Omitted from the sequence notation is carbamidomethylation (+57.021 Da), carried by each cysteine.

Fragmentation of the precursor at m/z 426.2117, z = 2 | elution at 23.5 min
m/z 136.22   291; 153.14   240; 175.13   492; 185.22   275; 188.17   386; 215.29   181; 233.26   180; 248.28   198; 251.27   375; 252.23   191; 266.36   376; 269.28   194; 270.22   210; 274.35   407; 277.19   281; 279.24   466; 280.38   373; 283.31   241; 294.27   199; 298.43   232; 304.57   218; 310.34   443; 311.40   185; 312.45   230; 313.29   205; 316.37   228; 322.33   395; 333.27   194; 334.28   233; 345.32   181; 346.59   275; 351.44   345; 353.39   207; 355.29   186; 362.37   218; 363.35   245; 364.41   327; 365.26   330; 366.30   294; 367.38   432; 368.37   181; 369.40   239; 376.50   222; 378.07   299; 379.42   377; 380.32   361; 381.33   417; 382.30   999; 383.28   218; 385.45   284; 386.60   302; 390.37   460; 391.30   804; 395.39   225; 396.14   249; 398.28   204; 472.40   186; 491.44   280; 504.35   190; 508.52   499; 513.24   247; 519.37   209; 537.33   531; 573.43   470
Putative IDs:
  YDTSSLR(+10) (confidence 0.60)
Neutral mass: 850.409 Da
Fragment assignments:
m/z 136.22   291 <unknown>; 153.14   240 <unknown>; 175.13   492 <unknown>; 185.22   275 <y1>; 188.17   386 <unknown>; 215.29   181 <unknown>; 233.26   180 <unknown>; 248.28   198 <unknown>; 251.27   375 <a2>; 252.23   191 <unknown>; 266.36   376 <unknown>; 269.28   194 <unknown>; 270.22   210 <unknown>; 274.35   407 <unknown>; 277.19   281 <unknown>; 279.24   466 <b2>; 280.38   373 <unknown>; 283.31   241 <unknown>; 294.27   199 <unknown>; 298.43   232 <y2>; 304.57   218 <unknown>; 310.34   443 <unknown>; 311.40   185 <unknown>; 312.45   230 <unknown>; 313.29   205 <unknown>; 316.37   228 <unknown>; 322.33   395 <unknown>; 333.27   194 <unknown>; 334.28   233 <unknown>; 345.32   181 <unknown>; 346.59   275 <unknown>; 351.44   345 <unknown>; 353.39   207 <unknown>; 355.29   186 <unknown>; 362.37   218 <b3-H2O>; 363.35   245 <unknown>; 364.41   327 <unknown>; 365.26   330 <unknown>; 366.30   294 <unknown>; 367.38   432 <unknown>; 368.37   181 <unknown>; 369.40   239 <unknown>; 376.50   222 <unknown>; 378.07   299 <unknown>; 379.42   377 <unknown>; 380.32   361 <unknown>; 381.33   417 <unknown>; 382.30   999 <unknown>; 383.28   218 <unknown>; 385.45   284 <y3>; 386.60   302 <unknown>; 390.37   460 <unknown>; 391.30   804 <unknown>; 395.39   225 <unknown>; 396.14   249 <unknown>; 398.28   204 <unknown>; 472.40   186 <y4>; 491.44   280 <unknown>; 504.35   190 <unknown>; 508.52   499 <unknown>; 513.24   247 <unknown>; 519.37   209 <unknown>; 537.33   531 <unknown>; 573.43   470 <y5>

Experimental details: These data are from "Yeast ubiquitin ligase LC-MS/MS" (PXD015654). Material from Saccharomyces cerevisiae was analysed. The sample: material: cells; medium: synthetic complete medium (SILAC light/heavy); time: early logarithmic phase. The proteins underwent trypsin digestion. Fragmentation was carried out by CID, with LTQ Orbitrap Velos as the instrument. Fragment m/z values are accurate only to about 0.5.